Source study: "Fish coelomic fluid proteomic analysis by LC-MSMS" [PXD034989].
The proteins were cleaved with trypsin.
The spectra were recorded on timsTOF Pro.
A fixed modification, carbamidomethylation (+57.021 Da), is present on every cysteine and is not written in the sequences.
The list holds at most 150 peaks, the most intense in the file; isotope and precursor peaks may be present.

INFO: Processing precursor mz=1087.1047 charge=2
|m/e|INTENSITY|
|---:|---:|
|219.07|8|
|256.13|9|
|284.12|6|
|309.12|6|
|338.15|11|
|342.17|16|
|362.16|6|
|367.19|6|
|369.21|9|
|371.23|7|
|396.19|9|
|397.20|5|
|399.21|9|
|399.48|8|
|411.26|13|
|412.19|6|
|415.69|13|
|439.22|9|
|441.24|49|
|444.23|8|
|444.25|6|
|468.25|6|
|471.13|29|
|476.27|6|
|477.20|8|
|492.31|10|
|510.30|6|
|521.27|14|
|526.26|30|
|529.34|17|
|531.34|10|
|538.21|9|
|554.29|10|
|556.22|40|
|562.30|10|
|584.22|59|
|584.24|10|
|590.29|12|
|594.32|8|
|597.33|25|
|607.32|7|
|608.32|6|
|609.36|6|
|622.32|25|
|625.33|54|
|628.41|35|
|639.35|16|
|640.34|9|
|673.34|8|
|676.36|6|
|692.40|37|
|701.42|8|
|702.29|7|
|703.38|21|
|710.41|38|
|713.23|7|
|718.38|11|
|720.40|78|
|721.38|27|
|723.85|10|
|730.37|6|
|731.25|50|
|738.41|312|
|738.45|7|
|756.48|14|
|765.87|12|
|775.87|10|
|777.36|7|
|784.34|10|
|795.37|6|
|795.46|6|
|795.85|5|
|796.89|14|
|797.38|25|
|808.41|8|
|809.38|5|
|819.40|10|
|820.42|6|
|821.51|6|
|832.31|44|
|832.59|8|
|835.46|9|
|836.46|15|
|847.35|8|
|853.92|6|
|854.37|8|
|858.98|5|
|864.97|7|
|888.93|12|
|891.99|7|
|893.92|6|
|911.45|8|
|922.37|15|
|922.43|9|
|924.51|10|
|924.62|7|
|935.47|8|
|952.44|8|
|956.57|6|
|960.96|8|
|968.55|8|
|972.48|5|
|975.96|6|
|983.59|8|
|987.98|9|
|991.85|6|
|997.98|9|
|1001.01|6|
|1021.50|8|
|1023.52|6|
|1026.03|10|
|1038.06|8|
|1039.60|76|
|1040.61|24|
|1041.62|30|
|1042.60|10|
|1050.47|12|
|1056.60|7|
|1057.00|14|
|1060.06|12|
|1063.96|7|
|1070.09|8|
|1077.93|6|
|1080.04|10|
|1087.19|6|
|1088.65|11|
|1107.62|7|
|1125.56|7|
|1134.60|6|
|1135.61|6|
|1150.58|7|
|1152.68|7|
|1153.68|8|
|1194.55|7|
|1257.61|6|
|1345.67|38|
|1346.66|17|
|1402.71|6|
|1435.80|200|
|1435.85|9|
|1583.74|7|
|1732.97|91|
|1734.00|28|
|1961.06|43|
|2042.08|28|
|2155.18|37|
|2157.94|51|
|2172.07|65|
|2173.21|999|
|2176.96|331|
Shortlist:
1. IVGGNPSLPGEIPWQVALVAR	strong
PTMs: none
Precursor mass error: -4.9 ppm
Explained intensity: 54%
Bonds covered: 10 of 20
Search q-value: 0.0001
From protein: Coagulation factor IX (f9a, A0A6P6QS83)
Location: 266-286
Precursor neutral mass: 2172.195 Da
Order taken from the database: I1-V2, G3-N5, P6-S7, G10-E11, P13-W14, A17-R21
Annotated peaks:
284.12 internal PGE
397.20 internal LPGE
441.24 b5
521.27 b6-NH3
529.34 y5
597.33 a7
607.32 b7-H2O
608.32 b7-H2O M+1
625.33 b7
628.41 y6
710.41 a8
720.40 b8-H2O
721.38 b8-NH3
738.41 b8
756.48 y7
835.46 b9
1039.60 y9
1134.60 b12
1135.61 b12 M+1
1152.68 y10
1153.68 y10 M+1
1435.80 y13
1732.97 y16
1961.06 y19
2042.08 y20-H2O
2173.21 p